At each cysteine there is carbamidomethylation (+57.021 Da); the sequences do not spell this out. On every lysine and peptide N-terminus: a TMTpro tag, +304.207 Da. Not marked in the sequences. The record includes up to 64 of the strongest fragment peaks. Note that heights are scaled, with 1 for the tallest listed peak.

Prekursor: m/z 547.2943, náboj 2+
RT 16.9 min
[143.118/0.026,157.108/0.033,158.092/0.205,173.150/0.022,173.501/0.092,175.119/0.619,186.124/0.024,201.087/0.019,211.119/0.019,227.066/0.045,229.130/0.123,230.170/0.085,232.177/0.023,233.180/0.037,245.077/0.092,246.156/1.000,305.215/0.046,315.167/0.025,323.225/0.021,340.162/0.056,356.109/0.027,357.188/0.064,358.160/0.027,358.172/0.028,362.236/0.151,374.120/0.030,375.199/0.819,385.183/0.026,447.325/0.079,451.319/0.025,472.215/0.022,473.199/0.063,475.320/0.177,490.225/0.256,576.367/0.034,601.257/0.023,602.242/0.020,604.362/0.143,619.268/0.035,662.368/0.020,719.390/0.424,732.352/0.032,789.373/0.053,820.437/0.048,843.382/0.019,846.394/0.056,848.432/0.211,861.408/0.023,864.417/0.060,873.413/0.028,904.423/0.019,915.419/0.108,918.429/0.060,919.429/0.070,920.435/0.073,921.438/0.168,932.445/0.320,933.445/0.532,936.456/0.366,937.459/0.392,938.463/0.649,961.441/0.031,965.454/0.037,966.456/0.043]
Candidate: GIEDEAR
Est. probability: 0.99
Monoisotopic mass: 1092.5736 Da
Precursor mass error: +0.4 ppm
Bonds covered: 6 of 6
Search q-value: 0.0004
Protein's organism: Rattus norvegicus
Order taken from the database: none
Annotated peaks:
[143.118/0.026 [?],157.108/0.033 [y1-H2O],158.092/0.205 [y1-NH3],173.150/0.022 [?],173.501/0.092 [?],175.119/0.619 [y1],186.124/0.024 [?],201.087/0.019 [int. EA],211.119/0.019 [?],227.066/0.045 [int. ED-H2O],229.130/0.123 [y2-NH3],230.170/0.085 [?],232.177/0.023 [?],233.180/0.037 [?],245.077/0.092 [int. ED],246.156/1.000 [y2],305.215/0.046 [intact tag],315.167/0.025 [?],323.225/0.021 [?],340.162/0.056 [?],356.109/0.027 [int. EDE-H2O],357.188/0.064 [y3-H2O],358.160/0.027 [int. IED],358.172/0.028 [y3-NH3],362.236/0.151 [b1],374.120/0.030 [int. EDE],375.199/0.819 [y3],385.183/0.026 [?],447.325/0.079 [a2],451.319/0.025 [?],472.215/0.022 [y4-H2O],473.199/0.063 [y4-NH3],475.320/0.177 [b2],490.225/0.256 [y4],576.367/0.034 [a3],601.257/0.023 [y5-H2O],602.242/0.020 [y5-NH3],604.362/0.143 [b3],619.268/0.035 [y5],662.368/0.020 [?],719.390/0.424 [b4],732.352/0.032 [y6],789.373/0.053 [?],820.437/0.048 [a5],843.382/0.019 [?],846.394/0.056 [?],848.432/0.211 [b5],861.408/0.023 [?],864.417/0.060 [?],873.413/0.028 [?],904.423/0.019 [?],915.419/0.108 [?],918.429/0.060 [?],919.429/0.070 [?],920.435/0.073 [?],921.438/0.168 [?],932.445/0.320 [?],933.445/0.532 [?],936.456/0.366 [?],937.459/0.392 [?],938.463/0.649 [?],961.441/0.031 [?],965.454/0.037 [?],966.456/0.043 [?]]

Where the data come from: This one is from Rattus norvegicus. Sample conditions: material: whole brain. Digestion of the proteins employed trypsin. The mass spectrometer used was Orbitrap Fusion, with HCD as the fragmentation method.